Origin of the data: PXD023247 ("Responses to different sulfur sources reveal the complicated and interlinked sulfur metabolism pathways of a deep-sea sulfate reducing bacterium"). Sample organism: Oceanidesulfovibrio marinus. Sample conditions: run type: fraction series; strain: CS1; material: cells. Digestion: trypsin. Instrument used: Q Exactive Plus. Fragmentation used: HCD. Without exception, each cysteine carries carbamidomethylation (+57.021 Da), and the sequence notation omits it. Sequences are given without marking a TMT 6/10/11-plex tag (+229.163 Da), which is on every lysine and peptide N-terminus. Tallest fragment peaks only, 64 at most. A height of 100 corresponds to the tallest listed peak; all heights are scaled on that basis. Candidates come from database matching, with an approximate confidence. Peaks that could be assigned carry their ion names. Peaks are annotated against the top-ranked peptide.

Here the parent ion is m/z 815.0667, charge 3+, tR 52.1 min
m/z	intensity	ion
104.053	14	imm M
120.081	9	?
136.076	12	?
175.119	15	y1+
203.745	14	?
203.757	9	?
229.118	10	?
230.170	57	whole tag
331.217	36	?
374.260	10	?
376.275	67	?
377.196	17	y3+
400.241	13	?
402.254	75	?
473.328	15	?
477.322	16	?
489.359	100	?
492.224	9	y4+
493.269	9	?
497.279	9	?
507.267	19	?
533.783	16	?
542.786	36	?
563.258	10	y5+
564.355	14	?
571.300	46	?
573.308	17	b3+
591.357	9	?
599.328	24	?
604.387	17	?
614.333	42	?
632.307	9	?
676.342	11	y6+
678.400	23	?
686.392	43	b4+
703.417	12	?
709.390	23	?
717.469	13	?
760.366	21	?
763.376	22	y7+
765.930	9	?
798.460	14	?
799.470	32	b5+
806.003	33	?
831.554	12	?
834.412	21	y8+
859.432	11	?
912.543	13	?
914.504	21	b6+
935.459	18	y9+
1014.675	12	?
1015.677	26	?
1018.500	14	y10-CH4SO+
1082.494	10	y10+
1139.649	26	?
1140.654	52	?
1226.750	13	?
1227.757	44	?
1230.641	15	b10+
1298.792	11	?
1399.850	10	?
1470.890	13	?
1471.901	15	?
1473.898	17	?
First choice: DLDLIDSTGAMM(+15.99)TASLADAMR - 95%
Chemical formula: C97[13C]4H172N25[15N]O37S3 | Error: +5.7 ppm | Backbone bonds with an ion: 14 of 20 | Protein's organism: Oceanidesulfovibrio marinus